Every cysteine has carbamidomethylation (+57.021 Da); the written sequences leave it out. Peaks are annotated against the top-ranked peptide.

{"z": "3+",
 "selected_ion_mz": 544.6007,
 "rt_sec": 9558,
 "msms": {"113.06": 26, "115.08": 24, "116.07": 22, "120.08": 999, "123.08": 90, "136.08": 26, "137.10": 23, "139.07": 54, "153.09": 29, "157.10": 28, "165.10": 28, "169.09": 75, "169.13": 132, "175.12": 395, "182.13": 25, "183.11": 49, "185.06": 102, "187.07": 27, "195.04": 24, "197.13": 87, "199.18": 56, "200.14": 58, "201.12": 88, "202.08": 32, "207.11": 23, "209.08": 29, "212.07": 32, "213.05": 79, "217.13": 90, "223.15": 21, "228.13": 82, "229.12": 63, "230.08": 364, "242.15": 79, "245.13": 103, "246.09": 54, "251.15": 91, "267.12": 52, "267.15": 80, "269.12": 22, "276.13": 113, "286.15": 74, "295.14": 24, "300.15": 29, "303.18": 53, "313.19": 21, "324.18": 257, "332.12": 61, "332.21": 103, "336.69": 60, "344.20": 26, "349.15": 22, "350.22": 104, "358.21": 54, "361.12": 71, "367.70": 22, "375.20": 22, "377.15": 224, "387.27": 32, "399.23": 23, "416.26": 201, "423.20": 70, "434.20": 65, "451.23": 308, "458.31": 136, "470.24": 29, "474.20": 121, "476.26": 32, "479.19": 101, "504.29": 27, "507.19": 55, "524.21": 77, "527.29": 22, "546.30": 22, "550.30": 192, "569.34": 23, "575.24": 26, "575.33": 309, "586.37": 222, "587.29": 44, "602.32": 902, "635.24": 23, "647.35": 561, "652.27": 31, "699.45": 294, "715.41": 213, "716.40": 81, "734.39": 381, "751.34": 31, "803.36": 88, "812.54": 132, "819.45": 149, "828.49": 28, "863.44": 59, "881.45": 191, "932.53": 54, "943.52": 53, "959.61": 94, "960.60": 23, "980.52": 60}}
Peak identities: immonium F = 120.08, internal-PV-CO = 169.13, y1 = 175.12, internal-PV = 197.13, internal-QV-CO = 200.14, a2 = 202.08, b2-H2O = 212.07, b2-NH3 = 213.05, internal-QV = 228.13, b2 = 230.08, internal-FF-CO = 267.15, internal-FQ = 276.13, y2-H2O = 286.15, internal-FF = 295.14, y5++ = 324.18, internal-PVF = 344.20, a3 = 349.15, y6++ = 367.70, internal-FQV = 375.20, b3 = 377.15, internal-FFQ = 423.20, y3-NH3 = 434.20, y3 = 451.23, b4-NH3 = 507.19, b4 = 524.21, y4 = 550.30, b5-NH3 = 635.24, y5 = 647.35, b5 = 652.27, y6 = 734.39, b6 = 751.34, y7-H2O = 863.44, y7 = 881.45, y8 = 980.52
Candidate: DNFFQVFSPVFER
P(correct): 99%
Modifications: none
Precursor mass error: +1.4 ppm
Matched intensity: 49%
Bond coverage: 10 of 12
Neutral mass: 1630.780 Da
Looks chimeric with: IDMNLTDLLGELQR/3 at m/z 544.29, with b2 = 229.12, y2 = 303.18, y3 = 416.26, b4 = 474.20, b5 = 587.29, y5 = 602.32, y6 = 715.41, b7 = 803.36, y7 = 828.49, y8 = 943.52

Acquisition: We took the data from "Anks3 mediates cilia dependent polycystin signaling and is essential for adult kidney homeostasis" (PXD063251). This one is from Mus musculus. Conditions of this sample: strain: Pkd1 flox/flox; Pax8rtTA; TetOCre; material: primary kidney cell culture; extract: anti-Anks3 immunoprecipitate, 75 kDa gel band. Protease for the digest: trypsin. Analysis was carried out on Q Exactive Plus.